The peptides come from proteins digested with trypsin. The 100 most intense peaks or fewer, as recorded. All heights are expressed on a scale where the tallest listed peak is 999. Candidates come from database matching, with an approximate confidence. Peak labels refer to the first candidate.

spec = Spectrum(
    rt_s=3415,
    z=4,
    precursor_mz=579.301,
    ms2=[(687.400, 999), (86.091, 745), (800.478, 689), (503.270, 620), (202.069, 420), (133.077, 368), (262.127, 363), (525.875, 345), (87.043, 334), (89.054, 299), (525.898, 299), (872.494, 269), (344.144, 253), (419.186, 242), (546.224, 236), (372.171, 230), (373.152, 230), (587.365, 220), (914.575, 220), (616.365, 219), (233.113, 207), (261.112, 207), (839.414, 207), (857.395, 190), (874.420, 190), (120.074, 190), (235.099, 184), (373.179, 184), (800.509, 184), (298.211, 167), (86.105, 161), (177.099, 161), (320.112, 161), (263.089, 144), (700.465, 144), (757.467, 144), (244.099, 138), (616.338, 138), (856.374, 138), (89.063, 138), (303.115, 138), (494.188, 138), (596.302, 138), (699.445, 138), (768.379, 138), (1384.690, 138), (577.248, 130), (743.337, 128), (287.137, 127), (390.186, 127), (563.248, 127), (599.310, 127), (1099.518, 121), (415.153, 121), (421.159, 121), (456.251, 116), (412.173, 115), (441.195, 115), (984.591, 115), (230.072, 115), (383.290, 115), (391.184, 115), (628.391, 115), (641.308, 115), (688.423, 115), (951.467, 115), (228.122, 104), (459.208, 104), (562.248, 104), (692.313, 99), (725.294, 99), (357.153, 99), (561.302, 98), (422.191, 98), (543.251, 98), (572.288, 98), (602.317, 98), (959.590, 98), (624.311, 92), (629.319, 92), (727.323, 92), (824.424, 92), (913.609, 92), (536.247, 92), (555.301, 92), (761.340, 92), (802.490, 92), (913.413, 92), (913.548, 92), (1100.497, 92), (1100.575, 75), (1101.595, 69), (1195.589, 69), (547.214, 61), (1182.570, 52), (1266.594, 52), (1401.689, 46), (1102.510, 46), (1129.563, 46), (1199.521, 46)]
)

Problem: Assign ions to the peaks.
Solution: 390.186 (y3 +QDK) | 503.270 (y4 +L) | 616.365 (y5 +L) | 687.400 (y6 +A) | 800.478 (y7 +L) | 913.548 (y8 +L) | 984.591 (y9 +A) | 303.115 (b3 +SNT) | 563.248 (b5 +PY) | 761.340 (b7 +PT) | 874.420 (b8 +L) | 1101.595 (b10 +LN) | 1401.689 (b13 +DNA) | 372.171 (y3-H2O) | 373.179 (y3-NH3) | 599.310 (y5-NH3) | 546.224 (b5-NH3) | 743.337 (b7-H2O) | 857.395 (b8-NH3) | 1199.521 (b11-NH3) | 1384.690 (b13-NH3) | 298.211 (internal-ALL) | 415.153 (internal-NDNA)

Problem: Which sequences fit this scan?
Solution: SNTPYPTLLNDNALLALLQDK
Match probability: 0.99

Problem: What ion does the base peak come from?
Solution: The ion y6 accounts for m/z 687.400: the last 6 residues (ALLQDK), charge 1+.